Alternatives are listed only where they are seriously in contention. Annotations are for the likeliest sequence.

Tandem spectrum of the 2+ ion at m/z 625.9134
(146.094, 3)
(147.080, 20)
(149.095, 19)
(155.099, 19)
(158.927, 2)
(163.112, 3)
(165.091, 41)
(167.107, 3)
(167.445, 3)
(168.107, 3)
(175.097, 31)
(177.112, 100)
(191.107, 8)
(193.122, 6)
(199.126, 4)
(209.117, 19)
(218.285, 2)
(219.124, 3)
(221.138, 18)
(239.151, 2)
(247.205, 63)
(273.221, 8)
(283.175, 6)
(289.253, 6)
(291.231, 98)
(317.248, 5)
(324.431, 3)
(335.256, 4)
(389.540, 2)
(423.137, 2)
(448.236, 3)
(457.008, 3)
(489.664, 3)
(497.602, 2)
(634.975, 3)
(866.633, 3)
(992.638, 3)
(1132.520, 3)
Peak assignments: nothing assigned
Candidate peptides: unknown
Observed mass: 1249.812 Da

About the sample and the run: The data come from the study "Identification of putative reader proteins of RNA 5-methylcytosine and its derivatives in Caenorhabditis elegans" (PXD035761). The specimen is from Caenorhabditis elegans. The proteins were cleaved with trypsin. The data come from Q Exactive. The peak lists were processed by MaxQuant, which moves fragments of known charge to their 1+ m/z.